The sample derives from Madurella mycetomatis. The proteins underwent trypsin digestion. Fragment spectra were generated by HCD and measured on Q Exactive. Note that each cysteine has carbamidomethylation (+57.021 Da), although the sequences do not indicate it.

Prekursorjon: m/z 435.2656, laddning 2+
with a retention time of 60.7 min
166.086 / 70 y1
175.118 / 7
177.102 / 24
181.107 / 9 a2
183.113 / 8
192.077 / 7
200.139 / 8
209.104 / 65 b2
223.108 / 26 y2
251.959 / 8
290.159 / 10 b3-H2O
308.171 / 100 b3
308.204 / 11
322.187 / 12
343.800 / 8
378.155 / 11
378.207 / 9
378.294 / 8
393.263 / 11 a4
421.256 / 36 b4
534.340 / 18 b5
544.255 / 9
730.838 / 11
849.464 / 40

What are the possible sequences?
AHVILIGF
Confidence: 0.99
Could also be: none found

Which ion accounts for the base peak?
Identity of m/z 308.171: b3 - the first 3 residues (AHV), charge 1+.